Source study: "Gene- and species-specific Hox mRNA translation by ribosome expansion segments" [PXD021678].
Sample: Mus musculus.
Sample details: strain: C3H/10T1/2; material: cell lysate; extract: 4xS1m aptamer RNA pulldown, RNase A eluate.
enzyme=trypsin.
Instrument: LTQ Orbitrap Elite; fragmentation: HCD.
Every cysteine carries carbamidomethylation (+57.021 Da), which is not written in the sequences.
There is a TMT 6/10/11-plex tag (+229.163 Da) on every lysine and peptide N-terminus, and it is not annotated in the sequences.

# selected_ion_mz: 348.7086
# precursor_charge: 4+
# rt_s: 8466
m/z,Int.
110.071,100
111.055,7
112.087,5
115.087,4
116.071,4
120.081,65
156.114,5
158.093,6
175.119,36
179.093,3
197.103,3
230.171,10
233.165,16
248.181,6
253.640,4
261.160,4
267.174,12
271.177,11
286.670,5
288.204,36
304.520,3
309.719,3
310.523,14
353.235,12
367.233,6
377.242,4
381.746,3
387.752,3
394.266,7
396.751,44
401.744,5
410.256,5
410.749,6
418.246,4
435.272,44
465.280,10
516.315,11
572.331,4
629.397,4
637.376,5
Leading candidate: FRLSSHFIR
Probability: 0.99
Modified residues: only the fixed ones | Molecular formula: C62[13C]4H103N18[15N]O14 | Calculated monoisotopic mass: 1390.8036 Da | Precursor error: +1.2 ppm | Explained intensity: 73% | Bond coverage: 7 of 8 | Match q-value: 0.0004 | Protein: Zinc finger protein 771 (Znf771, Q8BJ90) | Protein positions: 268-276 | Taxon: Mus musculus | Residues whose order the peaks leave open: L3-S4
Peaks accounted for: [(110.071, "immonium H"), (112.087, "immonium R-NH3"), (120.081, "immonium F"), (158.093, "y1-NH3"), (175.119, "y1"), (230.171, "tag ion"), (233.165, "internal FI-CO"), (261.160, "internal FI"), (267.174, "b2++"), (271.177, "y2-NH3"), (286.670, "y4++"), (288.204, "y2"), (367.233, "b4++"), (377.242, "b1"), (401.744, "b5-H2O++"), (410.749, "b5++"), (418.246, "y3-NH3"), (435.272, "y3"), (516.315, "b2-NH3"), (572.331, "y4"), (629.397, "b3-NH3")]